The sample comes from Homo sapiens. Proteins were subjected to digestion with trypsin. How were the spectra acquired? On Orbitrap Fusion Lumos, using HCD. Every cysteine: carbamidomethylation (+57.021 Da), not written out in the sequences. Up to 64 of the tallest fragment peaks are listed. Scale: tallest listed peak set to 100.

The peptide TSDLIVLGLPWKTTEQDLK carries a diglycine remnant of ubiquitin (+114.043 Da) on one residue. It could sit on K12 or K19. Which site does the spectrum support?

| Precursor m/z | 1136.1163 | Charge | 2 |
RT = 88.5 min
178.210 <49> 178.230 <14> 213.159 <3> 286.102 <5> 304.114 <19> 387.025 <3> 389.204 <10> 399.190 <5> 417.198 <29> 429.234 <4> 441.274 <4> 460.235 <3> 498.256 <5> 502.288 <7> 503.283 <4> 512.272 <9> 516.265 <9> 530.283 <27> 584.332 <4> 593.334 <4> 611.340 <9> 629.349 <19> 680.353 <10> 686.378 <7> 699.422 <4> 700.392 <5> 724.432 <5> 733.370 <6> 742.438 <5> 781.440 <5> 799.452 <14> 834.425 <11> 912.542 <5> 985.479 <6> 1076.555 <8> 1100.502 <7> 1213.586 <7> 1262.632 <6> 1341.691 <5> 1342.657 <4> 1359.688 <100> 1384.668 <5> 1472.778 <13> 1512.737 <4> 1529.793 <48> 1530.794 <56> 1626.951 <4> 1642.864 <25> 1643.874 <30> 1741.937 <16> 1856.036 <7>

K12 is the modified position, so the peptide reads TSDLIVLGLPWK[+114.0429]TTEQDLK. Ion evidence (y4 at 503.283, y6 at 733.370 and y7 at 834.425) fits K12, not K19.

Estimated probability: 0.99
Annotation: y10 1359.688; y12 M+1 1530.794; y12 1529.793; y13 M+1 1643.874; b4 417.198; b5 530.283; y13 1642.864; b3 304.114; b6 629.349; y14 1741.937; b8 799.452; y11 1472.778; y7 834.425; y10^2 680.353; a4 389.204; b5-H2O 512.272; b6-H2O 611.340; y8 1076.555; a5 502.288; y9 1262.632; y6 733.370; b4-H2O 399.190; b3-H2O 286.102; b7-H2O 724.432; b9 912.542; b8-H2O 781.440; b7 742.438; y10-H2O 1341.691; y4 503.283; y10-NH3 1342.657; int. SDLI 429.234; int. IV 213.159